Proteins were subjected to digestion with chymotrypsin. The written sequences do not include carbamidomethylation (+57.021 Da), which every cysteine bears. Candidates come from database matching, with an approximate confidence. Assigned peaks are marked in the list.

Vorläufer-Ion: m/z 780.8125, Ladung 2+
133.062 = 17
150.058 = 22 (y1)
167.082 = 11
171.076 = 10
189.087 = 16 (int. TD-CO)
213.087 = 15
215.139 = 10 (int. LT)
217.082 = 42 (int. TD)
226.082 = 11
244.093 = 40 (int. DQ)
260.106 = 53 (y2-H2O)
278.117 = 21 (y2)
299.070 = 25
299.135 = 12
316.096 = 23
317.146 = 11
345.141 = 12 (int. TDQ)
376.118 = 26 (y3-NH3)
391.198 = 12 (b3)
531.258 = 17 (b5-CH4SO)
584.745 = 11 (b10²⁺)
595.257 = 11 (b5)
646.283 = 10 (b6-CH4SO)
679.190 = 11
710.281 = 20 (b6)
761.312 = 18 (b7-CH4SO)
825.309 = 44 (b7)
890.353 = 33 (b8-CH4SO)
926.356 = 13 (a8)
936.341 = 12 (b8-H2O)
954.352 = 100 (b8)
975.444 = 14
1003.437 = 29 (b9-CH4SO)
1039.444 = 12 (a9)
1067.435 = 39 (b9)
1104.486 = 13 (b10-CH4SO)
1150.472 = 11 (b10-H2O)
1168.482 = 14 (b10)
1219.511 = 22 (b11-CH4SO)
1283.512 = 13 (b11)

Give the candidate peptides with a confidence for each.
KFDGM[Oxidation]DDELTDQM (prob. 99%)

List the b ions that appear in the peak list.
b3, b5, b6, b7, b8, b9, b10 and b11.

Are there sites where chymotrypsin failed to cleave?
2, located after F2 and L9.

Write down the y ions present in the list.
y1 and y2.

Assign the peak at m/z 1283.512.
The peak at m/z 1283.512 belongs to b11, i.e. the first 11 residues (KFDGMDDELTD), charge 1+.